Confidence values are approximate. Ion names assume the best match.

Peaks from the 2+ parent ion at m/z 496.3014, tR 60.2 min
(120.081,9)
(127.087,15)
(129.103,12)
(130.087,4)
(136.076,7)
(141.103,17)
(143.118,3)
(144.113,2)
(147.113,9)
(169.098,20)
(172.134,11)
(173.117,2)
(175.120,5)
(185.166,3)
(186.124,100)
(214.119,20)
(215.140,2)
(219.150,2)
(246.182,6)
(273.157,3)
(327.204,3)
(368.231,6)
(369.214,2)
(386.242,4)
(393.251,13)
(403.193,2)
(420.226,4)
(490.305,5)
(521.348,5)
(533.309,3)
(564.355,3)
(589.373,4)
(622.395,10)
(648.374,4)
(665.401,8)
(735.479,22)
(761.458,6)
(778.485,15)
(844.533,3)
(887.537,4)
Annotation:
m/z 147.113: y(1)+
m/z 246.182: y(2)+
m/z 393.251: y(3)+
m/z 564.355: y(4)+
m/z 665.401: y(5)+
m/z 778.485: y(6)+
m/z 214.119: b(2)+
m/z 327.204: b(3)+
m/z 129.103: y(1)-H2O+
m/z 130.087: y(1)-NH3+
m/z 648.374: y(5)-NH3+
m/z 761.458: y(6)-NH3+
m/z 186.124: a(2)+
m/z 215.140: internal LT
m/z 273.157: internal TK[Carbamyl]
m/z 368.231: internal LTK[Carbamyl]-H2O
m/z 386.242: internal LTK[Carbamyl]
m/z 420.226: internal TK[Carbamyl]F
m/z 533.309: internal LTK[Carbamyl]F
m/z 120.081: imm F
Sequence: NVLTK[Carbamyl]FVK
Certainty: good
Modified residues: carbamylation on K5
Calculated monoisotopic mass: 990.5862 Da
Mass error: +2.0 ppm
Explained intensity: 62%
Cleavages seen: 6 of 7
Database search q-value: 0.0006
Order not shown by the fragments: N1-V2

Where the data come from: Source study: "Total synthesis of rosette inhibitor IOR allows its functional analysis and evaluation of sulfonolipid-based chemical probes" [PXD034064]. Proteins were cut into peptides with trypsin.